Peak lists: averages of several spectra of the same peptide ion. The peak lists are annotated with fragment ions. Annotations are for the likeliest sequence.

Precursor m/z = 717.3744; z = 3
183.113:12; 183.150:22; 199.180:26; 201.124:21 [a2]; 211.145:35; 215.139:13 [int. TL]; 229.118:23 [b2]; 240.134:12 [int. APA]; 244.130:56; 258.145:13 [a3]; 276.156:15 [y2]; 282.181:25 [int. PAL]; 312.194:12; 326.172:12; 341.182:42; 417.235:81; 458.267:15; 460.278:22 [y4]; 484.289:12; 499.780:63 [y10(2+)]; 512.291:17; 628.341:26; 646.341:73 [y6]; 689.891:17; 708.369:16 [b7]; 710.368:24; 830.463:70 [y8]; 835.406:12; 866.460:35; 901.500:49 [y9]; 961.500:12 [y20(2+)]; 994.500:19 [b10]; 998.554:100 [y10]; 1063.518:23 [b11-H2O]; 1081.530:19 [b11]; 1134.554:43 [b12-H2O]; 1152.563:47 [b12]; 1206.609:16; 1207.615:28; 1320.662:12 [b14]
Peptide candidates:
  LDGATLHTNASAPALAGEALEK | 90%
Formula: C92H152N26O33 | Protein: DNA gyrase subunit B (gyrB, P0AES6) | Location: 561-582

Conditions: The sample analysed here came from Escherichia coli. Frag. method: HCD.